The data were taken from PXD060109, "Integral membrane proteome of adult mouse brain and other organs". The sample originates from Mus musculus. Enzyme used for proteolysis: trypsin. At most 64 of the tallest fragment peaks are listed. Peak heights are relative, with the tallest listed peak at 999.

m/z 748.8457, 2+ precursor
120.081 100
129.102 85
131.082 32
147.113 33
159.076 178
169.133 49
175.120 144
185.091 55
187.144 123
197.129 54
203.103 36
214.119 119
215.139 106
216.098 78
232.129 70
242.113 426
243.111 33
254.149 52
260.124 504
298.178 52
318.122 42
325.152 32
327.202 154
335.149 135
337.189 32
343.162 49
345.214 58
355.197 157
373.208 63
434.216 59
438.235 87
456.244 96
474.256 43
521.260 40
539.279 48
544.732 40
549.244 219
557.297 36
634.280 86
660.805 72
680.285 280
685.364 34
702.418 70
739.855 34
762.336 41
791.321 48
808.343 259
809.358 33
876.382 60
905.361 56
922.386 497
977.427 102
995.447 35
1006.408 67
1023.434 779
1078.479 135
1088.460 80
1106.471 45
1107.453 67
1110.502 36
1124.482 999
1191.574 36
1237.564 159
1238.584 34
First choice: TGTLTTNQMS[Formyl]VC[Carbamidomethyl]R
Certainty: high
Chemical formula: C58H101N19O23S2; Error: +0.6 ppm; Intensity explained: 77%; Backbone bonds with an ion: 11 of 12; Order not shown by the fragments: T1-G2
Fragment assignments: 1124.48 (y9), 1023.43 (y8), 260.12 (b3), 922.39 (y7), 242.11 (b3-H2O), 680.29 (y5), 808.34 (y6), 549.24 (y4), 159.08 (b2), 1237.56 (y10), 355.20 (b4-H2O), 175.12 (y1), 335.15 (y2), 187.14 (internal TL-CO), 215.14 (internal TL), 456.24 (b5-H2O), 216.10 (internal TN), 660.81 (y11-H2O^2+), 232.13 (a3), 1107.45 (y9-NH3), 1006.41 (y8-NH3), 373.21 (b4), 434.22 (y3), 345.21 (a4), 905.36 (y7-NH3), 185.09 (internal TT-H2O), 197.13 (internal TL-H2O), 791.32 (y6-NH3), 1106.47 (y9-H2O), 474.26 (b5), 318.12 (y2-NH3), 557.30 (b6-H2O), 203.10 (internal TT), 243.11 (internal NQ), 131.08 (a2)